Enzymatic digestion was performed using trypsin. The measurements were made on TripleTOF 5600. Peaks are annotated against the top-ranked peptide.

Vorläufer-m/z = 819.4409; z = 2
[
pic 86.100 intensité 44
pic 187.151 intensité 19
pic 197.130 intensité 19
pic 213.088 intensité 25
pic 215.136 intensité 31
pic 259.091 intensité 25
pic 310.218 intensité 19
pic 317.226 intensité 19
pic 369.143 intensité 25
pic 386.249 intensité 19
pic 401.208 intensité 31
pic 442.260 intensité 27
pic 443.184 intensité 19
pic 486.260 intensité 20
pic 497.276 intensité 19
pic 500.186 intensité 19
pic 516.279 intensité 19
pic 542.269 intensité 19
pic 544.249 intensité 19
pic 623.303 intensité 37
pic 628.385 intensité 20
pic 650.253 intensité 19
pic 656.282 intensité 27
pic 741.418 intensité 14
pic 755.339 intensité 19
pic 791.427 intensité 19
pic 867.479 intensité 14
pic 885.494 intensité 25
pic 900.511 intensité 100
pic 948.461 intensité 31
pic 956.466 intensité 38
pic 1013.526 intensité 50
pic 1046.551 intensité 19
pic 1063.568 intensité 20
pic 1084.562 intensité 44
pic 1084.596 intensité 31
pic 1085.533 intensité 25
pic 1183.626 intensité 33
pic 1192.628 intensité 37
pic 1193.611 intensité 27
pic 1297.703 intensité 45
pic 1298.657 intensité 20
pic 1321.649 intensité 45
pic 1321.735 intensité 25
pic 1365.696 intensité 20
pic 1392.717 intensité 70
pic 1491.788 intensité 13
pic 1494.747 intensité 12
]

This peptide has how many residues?
A total of 14 residues.

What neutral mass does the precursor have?
Computed: 1636.867 Da. Method: (m/z − 1.00728) × 2.

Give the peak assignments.
486.260 is b4; 900.511 is b8; 1063.568 is b9; 1192.628 is b10; 1321.649 is b11; 1392.717 is b12; 1491.788 is b13; 1046.551 is b9-NH3

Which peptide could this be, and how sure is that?
RTEVLTSLYEEAVK [99%]

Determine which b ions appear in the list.
b4, b8, b9, b10, b11, b12 and b13.

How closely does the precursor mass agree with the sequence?
The deviation from the calculated m/z of 819.4409 is 0.0 ppm.

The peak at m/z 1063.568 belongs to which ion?
That peak, m/z 1063.568, is b9: the first 9 residues (RTEVLTSLY), charge 1+.

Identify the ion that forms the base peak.
The identity of the m/z 900.511 peak is b8: the first 8 residues (RTEVLTSL), charge 1+.